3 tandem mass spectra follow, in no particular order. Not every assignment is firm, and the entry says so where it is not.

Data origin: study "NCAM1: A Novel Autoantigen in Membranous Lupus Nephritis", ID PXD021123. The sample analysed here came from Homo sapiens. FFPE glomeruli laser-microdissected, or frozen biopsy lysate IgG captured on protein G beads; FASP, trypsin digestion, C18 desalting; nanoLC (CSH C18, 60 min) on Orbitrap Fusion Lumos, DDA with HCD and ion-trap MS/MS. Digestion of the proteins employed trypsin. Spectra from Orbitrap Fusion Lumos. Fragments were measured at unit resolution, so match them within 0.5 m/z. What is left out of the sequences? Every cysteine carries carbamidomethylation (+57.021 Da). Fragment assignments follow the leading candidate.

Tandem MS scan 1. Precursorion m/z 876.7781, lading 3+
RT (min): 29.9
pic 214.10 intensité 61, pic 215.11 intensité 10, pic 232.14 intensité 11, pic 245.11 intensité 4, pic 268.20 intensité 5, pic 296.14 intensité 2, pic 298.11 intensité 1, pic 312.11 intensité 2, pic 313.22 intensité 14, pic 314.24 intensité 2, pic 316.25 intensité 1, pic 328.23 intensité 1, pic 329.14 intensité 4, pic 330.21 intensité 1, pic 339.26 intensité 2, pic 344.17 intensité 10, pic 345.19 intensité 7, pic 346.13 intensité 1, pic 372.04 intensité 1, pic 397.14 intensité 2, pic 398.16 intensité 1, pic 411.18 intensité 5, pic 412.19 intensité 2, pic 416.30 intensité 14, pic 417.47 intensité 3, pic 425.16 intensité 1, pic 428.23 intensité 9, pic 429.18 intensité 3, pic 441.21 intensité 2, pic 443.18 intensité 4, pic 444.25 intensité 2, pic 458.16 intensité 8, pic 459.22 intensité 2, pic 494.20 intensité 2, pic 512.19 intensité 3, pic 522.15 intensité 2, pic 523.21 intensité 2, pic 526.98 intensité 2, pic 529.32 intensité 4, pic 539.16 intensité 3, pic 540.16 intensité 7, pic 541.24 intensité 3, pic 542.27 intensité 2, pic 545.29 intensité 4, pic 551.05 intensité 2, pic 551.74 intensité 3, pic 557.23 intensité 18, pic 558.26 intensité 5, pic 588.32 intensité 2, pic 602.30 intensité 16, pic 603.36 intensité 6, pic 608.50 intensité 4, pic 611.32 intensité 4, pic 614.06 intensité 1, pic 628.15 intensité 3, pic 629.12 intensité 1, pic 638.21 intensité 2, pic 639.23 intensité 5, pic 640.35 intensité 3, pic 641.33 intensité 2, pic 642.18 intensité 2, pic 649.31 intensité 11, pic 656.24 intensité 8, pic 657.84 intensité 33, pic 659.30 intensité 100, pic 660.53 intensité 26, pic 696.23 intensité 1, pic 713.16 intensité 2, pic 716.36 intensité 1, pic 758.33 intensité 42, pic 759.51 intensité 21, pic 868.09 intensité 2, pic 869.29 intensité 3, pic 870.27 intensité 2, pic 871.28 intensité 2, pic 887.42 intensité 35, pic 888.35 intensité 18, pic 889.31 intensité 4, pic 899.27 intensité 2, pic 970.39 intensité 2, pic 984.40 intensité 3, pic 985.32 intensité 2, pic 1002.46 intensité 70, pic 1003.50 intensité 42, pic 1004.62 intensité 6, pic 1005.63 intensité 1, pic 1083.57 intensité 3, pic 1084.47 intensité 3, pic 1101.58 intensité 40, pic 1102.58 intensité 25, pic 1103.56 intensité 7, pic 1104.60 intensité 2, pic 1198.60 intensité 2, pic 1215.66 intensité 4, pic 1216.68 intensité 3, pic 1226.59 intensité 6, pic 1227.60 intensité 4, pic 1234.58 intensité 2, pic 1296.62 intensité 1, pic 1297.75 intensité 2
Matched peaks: none made
Putative IDs: no peptide assigned

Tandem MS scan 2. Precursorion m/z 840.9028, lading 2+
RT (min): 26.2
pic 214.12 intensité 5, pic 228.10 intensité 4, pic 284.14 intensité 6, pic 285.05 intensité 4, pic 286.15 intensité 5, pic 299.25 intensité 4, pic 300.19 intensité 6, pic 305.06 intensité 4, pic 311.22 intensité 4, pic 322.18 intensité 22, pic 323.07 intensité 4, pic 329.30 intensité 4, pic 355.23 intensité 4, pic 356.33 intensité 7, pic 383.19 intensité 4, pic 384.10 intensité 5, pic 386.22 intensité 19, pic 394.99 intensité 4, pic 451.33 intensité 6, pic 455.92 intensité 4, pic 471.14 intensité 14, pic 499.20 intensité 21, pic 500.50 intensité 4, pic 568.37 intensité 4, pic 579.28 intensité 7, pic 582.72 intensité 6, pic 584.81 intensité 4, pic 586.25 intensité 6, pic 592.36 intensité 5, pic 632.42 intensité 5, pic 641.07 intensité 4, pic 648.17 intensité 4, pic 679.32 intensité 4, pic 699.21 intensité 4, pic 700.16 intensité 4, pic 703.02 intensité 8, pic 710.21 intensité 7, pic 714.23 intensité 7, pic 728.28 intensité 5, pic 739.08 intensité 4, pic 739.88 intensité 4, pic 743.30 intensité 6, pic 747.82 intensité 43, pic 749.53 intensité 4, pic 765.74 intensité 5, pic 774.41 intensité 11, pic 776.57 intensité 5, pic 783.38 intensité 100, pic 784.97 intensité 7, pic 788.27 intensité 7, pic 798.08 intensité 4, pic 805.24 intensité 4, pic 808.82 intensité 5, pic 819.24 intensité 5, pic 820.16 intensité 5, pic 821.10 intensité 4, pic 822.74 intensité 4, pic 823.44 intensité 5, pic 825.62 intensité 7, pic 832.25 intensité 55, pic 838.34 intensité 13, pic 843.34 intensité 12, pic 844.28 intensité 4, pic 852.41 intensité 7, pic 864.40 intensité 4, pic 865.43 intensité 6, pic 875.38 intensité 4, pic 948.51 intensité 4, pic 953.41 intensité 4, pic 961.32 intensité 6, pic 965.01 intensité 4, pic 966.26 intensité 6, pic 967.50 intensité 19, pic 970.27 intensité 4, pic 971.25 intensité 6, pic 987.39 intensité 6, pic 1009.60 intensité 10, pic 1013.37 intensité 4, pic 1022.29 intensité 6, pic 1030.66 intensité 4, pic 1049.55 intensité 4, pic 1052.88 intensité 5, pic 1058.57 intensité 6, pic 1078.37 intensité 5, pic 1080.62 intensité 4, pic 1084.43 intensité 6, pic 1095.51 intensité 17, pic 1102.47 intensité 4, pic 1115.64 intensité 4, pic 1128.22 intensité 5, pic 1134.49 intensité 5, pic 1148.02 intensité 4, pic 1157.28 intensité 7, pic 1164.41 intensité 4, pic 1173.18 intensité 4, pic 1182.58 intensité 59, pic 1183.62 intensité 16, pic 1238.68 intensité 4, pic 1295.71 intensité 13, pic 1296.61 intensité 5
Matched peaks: none made
Putative IDs: none found

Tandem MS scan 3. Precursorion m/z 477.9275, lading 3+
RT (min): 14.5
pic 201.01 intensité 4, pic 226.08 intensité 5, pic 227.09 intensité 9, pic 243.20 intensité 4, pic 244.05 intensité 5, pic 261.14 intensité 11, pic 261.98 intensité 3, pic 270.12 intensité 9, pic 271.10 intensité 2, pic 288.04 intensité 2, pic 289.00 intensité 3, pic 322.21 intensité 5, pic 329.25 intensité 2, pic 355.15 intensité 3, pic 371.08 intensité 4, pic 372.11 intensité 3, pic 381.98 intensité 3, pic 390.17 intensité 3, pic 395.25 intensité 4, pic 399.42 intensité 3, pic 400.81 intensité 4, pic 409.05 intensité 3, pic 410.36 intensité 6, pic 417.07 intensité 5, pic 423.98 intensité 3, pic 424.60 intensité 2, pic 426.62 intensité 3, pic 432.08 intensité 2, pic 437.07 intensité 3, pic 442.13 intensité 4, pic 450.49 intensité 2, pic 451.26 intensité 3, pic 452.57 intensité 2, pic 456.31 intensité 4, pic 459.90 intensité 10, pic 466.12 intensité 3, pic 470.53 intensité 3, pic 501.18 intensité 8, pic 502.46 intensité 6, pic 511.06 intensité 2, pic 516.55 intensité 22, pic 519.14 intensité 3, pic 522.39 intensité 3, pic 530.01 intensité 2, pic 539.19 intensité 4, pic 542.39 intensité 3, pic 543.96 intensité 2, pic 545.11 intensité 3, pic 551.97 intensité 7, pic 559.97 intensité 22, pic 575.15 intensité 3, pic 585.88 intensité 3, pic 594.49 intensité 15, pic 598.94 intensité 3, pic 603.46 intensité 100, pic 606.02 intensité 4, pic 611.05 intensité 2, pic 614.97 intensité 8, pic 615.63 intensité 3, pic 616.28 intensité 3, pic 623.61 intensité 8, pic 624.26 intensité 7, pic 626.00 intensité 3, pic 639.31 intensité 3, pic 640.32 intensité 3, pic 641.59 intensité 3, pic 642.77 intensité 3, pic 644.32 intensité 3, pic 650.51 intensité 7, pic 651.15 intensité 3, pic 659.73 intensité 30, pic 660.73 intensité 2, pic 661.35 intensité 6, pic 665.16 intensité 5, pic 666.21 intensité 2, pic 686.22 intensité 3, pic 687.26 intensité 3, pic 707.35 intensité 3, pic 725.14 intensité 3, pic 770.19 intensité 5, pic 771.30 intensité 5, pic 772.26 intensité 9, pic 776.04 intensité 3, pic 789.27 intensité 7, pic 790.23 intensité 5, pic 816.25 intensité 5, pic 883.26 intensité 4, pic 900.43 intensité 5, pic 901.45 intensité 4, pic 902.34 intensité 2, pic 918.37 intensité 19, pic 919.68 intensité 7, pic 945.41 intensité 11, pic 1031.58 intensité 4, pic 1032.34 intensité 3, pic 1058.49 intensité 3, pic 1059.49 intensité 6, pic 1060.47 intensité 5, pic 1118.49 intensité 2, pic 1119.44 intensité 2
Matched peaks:
y2 261.14
y3 390.17
y4 519.14
y5 661.35
y6 789.27
y7 918.37
y7++ 459.90
y8++ 516.55
y9 1118.49
y9++ 559.97
y10++ 603.46
y11++ 659.73
b2 227.09
y4-H2O 501.18
y6-NH3 772.26
y10-H2O++ 594.49
Putative IDs:
- IISSIEQK(+14.02)EENK (prob. 0.85)